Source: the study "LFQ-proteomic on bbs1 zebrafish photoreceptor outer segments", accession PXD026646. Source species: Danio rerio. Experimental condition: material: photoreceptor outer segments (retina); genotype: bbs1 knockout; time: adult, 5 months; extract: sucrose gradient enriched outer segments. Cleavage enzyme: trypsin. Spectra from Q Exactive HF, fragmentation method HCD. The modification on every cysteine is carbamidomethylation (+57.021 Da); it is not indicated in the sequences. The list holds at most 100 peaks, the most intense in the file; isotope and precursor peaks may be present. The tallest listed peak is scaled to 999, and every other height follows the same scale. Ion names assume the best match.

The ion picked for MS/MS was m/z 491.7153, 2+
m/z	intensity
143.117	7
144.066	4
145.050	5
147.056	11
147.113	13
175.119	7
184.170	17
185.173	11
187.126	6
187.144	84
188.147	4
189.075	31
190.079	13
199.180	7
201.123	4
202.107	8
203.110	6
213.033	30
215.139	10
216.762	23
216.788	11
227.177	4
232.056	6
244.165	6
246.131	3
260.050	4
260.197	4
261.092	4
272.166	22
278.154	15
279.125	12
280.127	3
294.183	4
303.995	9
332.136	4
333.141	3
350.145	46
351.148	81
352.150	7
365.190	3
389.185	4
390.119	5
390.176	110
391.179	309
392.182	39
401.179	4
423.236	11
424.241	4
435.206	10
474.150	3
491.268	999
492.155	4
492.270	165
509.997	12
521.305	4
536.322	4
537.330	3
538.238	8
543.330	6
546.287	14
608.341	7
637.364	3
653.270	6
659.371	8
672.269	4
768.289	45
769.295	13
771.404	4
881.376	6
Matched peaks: 147.113 y1 | 278.154 y2 | 538.238 y4 | 653.270 y5 | 768.289 y6 | 881.376 y7 | 215.139 b2 | 389.185 y3-H2O | 187.144 a2 | 188.147 a2 M+1 | 769.295 y6 M+1
Rank 1: TLDDMEMK
Probability: 99%
Other contenders: none close
Molecular formula: C39H67N9O16S2
Error: +1.4 ppm
Backbone bonds with an ion: 6 of 7
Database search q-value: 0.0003
Source protein: Regulator of G-protein signaling 9-binding protein (rgs9bp, E7EYT5)
Position in protein: 178-185
Taxon: Danio rerio
Stretches of unproven order: M5-E6